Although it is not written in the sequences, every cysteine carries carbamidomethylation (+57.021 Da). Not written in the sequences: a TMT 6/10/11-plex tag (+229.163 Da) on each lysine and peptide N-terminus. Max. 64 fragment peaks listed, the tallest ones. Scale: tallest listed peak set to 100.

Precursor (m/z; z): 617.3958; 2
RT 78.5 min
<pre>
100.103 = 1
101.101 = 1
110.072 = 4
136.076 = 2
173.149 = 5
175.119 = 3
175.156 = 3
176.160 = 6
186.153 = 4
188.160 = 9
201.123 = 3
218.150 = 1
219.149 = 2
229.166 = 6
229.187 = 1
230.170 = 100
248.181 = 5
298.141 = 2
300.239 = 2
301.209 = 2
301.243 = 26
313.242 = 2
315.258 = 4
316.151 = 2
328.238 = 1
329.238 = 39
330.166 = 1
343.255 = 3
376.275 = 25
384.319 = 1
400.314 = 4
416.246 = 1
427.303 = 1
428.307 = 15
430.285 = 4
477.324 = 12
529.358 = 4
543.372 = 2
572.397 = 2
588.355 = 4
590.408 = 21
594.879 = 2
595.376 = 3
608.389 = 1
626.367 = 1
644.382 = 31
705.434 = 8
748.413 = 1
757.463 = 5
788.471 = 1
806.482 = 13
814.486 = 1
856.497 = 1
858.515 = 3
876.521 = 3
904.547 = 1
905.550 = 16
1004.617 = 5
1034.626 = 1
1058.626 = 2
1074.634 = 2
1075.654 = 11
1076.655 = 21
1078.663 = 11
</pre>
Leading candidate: VVTDLTK (near certain)
Modifications: only the fixed ones
Formula: C50[13C]8H102N10[15N]2O16
Mass error: +2.0 ppm
Share of listed intensity explained: 70%
Backbone bonds with an ion: 6 of 6
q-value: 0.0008
Ion assignments: 376.275 (y1+); 477.324 (y2+); 590.408 (y3+); 705.434 (y4+); 806.482 (y5+); 905.550 (y6+); 329.238 (b1+); 428.307 (b2+); 529.358 (b3+); 644.382 (b4+); 757.463 (b5+); 858.515 (b6+); 572.397 (y3-H2O+); 788.471 (y5-H2O+); 626.367 (b4-H2O+); 301.243 (a1+); 400.314 (a2+); 608.389 (precursor-H2O++); 201.123 (internal VT); 298.141 (internal VTD-H2O); 316.151 (internal VTD); 330.166 (internal TDL); 230.170 (tag ion)

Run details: Species: Canis lupus familiaris. Conditions of this sample: material: blood plasma. The peptides come from proteins digested with trypsin. Acquisition was done on Q Exactive Plus.